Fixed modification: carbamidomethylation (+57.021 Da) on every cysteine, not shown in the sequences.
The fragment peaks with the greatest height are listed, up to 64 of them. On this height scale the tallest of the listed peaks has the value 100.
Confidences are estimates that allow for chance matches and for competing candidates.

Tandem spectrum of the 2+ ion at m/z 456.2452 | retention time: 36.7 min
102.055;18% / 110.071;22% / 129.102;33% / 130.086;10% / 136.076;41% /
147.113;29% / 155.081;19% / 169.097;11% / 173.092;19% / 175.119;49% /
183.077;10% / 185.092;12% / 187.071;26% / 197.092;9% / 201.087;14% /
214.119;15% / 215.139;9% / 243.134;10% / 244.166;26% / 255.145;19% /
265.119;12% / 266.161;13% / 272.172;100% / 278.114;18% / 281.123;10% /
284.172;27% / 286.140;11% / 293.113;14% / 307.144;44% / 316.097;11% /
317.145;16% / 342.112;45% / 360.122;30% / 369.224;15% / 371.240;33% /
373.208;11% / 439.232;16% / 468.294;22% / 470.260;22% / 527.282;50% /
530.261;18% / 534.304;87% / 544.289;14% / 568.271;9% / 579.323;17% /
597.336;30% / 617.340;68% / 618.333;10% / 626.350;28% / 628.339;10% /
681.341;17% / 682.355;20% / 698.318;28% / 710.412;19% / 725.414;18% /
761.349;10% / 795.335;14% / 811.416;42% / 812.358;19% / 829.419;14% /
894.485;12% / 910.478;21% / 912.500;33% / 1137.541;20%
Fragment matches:
* 147.113 = y1
* 373.208 = y3
* 470.260 = y4
* 527.282 = y5
* 626.350 = y6
* 725.414 = y7
* 187.071 = b2
* 286.140 = b3
* 129.102 = y1-H2O
* 130.086 = y1-NH3
* 102.055 = immonium E
Interpretation: GEVVGPPEK
Assignment confidence: 90%
Formula: C40H66N10O14
Mass error: -0.2 ppm
Matched intensity: 17%
Bond coverage: 6 of 8
Measured neutral mass: 910.476 Da

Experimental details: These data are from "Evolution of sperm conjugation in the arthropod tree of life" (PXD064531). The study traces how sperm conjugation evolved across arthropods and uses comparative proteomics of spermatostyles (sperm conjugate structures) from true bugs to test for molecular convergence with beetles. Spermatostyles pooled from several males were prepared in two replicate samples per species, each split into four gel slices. Sample details: organism: Cuerna striata; material: spermatostyles (pooled from several males); extract: SDS-PAGE gel slice, in-gel tryptic digest; fraction: gel slice 2. Enzyme: trypsin. Which instrument? Orbitrap Fusion Lumos.